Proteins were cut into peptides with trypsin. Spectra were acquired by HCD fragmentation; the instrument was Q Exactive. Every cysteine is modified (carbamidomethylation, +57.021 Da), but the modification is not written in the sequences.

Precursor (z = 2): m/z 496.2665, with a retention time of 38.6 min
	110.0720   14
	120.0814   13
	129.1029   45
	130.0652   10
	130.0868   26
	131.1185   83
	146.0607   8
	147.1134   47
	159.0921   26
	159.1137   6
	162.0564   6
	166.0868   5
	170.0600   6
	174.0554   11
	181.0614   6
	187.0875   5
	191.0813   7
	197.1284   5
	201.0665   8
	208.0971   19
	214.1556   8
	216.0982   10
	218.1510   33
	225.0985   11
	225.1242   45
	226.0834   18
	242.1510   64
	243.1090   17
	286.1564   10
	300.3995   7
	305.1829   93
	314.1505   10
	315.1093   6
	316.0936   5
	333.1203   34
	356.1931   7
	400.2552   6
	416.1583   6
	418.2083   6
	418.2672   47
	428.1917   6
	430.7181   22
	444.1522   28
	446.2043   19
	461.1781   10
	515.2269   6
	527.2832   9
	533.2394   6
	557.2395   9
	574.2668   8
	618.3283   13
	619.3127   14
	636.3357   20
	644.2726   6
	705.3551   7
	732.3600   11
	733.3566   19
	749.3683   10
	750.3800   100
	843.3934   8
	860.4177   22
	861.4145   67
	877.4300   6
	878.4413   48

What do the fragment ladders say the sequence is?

With m/z 496.2665 and charge 2+, the precursor has a neutral mass of 990.518 Da.

Take water plus a proton (19.018) as the start and read the y series from the C-terminus:
y1 147.1134: +128.0956 = K
y2 218.1510: +71.0376 = A
y3 305.1829: +87.0319 = S
y4 418.2672: +113.0843 = L/I
y ion 636.3357: +218.0685 = possibly A + M(+15.99), or M + S (order not shown)
y ion 750.3800: +114.0443 = N
y ion 878.4413: +128.0613 = Q
Intact peptide (MH+) less the final y ion: 113.08 = L/I

b-ion series, N-terminus onward, starting at 1.007 (a proton):
b2 242.1510: +241.1437 = possibly L/I + Q (order not shown)
b3 356.1931: +114.0421 = N
b ion 574.2668: +218.0737 = possibly A + M(+15.99), or M + S (order not shown)

These singly charged ions give only part of the sequence: LQN{218.0737}LSAK. Read L as L or I.

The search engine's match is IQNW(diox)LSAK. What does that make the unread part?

- W(diox): calculated 218.069, observed 218.0737
Total: 990.513 Da calculated, 990.518 Da from the precursor.

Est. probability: 90%
Ion assignments:
mz,ion
129.1029,y1-H2O
130.0868,y1-NH3
147.1134,y1
159.0921,W immonium
214.1556,a2
218.1510,y2
225.1242,b2-NH3
242.1510,b2
243.1090,internal QN
305.1829,y3
333.1203,internal NW(diox)
356.1931,b3
400.2552,y4-H2O
418.2672,y4
430.7181,y7-H2O++
446.2043,internal NW(diox)L
461.1781,internal QNW(diox)
533.2394,internal NW(diox)LS
557.2395,b4-NH3
574.2668,b4
618.3283,y5-H2O
619.3127,y5-NH3
636.3357,y5
733.3566,y6-NH3
750.3800,y6
861.4145,y7-NH3
878.4413,y7